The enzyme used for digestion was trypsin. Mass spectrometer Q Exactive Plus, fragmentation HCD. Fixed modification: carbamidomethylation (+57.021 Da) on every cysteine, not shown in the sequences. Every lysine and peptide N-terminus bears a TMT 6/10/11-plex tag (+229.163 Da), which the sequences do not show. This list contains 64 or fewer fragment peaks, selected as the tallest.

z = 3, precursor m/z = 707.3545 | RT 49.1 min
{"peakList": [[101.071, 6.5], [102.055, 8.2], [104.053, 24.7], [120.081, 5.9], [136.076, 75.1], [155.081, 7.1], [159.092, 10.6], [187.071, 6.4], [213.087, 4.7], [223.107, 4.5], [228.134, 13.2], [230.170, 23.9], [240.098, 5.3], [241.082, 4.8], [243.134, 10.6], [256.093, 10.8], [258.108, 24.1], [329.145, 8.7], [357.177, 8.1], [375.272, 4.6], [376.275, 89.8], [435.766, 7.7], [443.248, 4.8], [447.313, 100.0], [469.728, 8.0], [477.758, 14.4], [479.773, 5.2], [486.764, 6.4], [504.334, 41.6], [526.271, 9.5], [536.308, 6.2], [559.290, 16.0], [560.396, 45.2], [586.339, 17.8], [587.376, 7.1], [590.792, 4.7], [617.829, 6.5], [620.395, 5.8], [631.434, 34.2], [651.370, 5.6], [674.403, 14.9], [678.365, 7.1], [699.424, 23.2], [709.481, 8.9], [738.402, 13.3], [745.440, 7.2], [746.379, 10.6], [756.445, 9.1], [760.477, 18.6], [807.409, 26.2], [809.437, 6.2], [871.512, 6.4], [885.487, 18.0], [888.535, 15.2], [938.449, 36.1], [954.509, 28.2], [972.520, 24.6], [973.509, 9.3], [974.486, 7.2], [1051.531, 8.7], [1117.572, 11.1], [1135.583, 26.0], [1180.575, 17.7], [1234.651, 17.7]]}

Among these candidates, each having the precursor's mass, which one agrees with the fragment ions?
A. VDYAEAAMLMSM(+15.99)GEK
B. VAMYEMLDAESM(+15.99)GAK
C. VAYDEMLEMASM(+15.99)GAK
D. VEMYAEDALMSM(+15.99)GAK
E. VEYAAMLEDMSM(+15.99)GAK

Choice C (VAYDEMLEMASM(+15.99)GAK).

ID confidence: 0.99
Matched peaks: y2 = 447.31, y1 = 376.28, imm(Y) = 136.08, y3 = 504.33, b6 = 938.45, b5 = 807.41, imm(M) = 104.05, cleaved tag = 230.17, b8 = 1180.58, y5-CH4SO = 674.40, y5 = 738.40, LE internal = 243.13, b7 = 1051.53, imm(E) = 102.06, y6-CH4SO = 745.44, b4 = 678.37, y6 = 809.44, y4 = 651.37